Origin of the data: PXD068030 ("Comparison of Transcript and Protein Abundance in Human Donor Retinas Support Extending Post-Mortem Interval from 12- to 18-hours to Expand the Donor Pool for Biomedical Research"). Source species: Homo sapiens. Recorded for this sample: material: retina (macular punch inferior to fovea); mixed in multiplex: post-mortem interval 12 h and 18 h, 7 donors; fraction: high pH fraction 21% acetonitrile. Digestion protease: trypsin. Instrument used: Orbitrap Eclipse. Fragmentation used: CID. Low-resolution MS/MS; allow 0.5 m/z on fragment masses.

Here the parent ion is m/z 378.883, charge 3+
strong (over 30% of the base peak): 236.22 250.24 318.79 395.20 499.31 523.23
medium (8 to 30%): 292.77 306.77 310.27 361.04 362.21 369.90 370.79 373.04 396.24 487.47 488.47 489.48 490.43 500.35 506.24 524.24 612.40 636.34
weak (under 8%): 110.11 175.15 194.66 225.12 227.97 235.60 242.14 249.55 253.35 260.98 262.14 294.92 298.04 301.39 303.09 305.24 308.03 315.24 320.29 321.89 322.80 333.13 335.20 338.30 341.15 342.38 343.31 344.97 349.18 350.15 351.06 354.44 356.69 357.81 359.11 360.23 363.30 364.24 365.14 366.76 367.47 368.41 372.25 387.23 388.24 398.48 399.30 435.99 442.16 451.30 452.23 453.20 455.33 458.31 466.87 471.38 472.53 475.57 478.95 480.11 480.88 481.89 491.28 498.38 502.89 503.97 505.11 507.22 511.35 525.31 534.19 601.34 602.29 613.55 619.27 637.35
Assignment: [TMTpro]-GHLQGYR
Probability: 0.99
Elemental formula: C44[13C]7H80N14[15N]2O13; Monoisotopic mass: 1133.6266 Da; Intensity explained: 60%; Protein: Neuronal cell adhesion molecule (NRCAM, Q92823); Residues: 876-882; Species: Homo sapiens; Observed mass: 1133.627 Da
Peaks accounted for: 110.11 is H immonium, 175.15 is y1, 250.24 is b2^2+, 306.77 is b3^2+, 318.79 is y5^2+, 362.21 is b1, 363.30 is b1 13C, 370.79 is b4^2+, 373.04 is precursor-H2O^3+, 387.23 is y6^2+, 395.20 is y3, 396.24 is y3 13C, 499.31 is b2, 500.35 is b2 13C, 506.24 is y4-NH3, 507.22 is y4-NH3 13C, 523.23 is y4, 524.24 is y4 13C, 612.40 is b3, 613.55 is b3 13C, 636.34 is y5, 637.35 is y5 13C